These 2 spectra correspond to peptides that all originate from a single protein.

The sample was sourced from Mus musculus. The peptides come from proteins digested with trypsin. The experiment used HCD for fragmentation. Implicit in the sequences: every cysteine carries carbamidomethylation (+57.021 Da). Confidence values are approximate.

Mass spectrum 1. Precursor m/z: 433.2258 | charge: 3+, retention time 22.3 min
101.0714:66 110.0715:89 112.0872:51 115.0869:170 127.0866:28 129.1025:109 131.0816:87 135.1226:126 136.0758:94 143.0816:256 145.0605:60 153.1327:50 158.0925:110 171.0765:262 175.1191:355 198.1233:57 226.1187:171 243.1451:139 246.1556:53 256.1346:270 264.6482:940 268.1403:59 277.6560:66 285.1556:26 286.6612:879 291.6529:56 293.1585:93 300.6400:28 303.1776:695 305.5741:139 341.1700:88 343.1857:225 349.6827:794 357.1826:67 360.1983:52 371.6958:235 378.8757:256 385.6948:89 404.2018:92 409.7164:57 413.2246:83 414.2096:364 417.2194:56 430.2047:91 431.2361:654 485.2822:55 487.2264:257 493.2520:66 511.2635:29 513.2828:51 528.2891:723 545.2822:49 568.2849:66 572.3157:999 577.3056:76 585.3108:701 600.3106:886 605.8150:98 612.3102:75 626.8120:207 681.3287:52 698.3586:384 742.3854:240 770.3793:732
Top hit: SGERGLP[Oxidation]GPQGAR
How sure: fairly high
Ions assigned: a6 at 572.3157; y5(2+) at 264.6482; b6 at 600.3106; y7(2+) at 349.6827; b8 at 770.3793; y5 at 528.2891; y6 at 585.3108; y3 at 303.1776; y4 at 431.2361; y7 at 698.3586; y4-NH3 at 414.2096; y1 at 175.1191; y5-NH3(2+) at 256.1346; int(P[Oxidation]G) at 171.0765; b5 at 487.2264; int(P[Oxidation]G-CO) at 143.0816; a8 at 742.3854; int(PQ) at 226.1187; y1-NH3 at 158.0925; y12(2+) at 605.8150; y6(2+) at 293.1585; b4 at 430.2047; b8(2+) at 385.6948; y7-NH3(2+) at 341.1700; y4-H2O at 413.2246; y11(2+) at 577.3056; b7(2+) at 357.1826; imm Q at 101.0714; y6-NH3 at 568.2849; b2 at 145.0605; int(PQ-CO) at 198.1233; b6-H2O(2+) at 291.6529; y2 at 246.1556; y7-NH3 at 681.3287; imm R-NH3 at 112.0872; y5-NH3 at 511.2635

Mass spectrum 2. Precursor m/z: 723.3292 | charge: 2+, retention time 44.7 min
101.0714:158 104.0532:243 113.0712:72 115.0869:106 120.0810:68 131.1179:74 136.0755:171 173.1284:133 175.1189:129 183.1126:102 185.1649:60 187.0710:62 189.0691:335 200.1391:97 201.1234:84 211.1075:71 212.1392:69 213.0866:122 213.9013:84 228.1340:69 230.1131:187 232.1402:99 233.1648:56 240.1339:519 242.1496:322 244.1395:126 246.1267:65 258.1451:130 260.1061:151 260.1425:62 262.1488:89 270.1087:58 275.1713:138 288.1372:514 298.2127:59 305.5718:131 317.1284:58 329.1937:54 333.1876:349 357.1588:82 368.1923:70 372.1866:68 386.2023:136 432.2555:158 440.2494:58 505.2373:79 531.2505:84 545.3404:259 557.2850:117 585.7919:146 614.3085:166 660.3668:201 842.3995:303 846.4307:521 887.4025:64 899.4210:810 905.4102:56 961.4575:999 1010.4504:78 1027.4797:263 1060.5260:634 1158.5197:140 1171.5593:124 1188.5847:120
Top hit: MGVMQGPMGPMGPR
How sure: high
Ions assigned: y9 at 899.4210; b3 at 288.1372; b2 at 189.0691; y8 at 842.3995; y10 at 1027.4797; imm M at 104.0532; y6 at 614.3085; imm Q at 101.0714; y11 at 1158.5197; y1 at 175.1189; y5 at 557.2850; y10-NH3 at 1010.4504; a3 at 260.1425; int(MQG) at 317.1284; y3 at 329.1937

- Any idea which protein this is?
  Collagen alpha-1(II) chain (Col2a1, P28481).

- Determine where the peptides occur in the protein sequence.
  MGVMQGPMGPMGPR (196-209), SGERGLPGPQGAR (263-275).

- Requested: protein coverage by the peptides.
  27 of its 1487 residues (2%).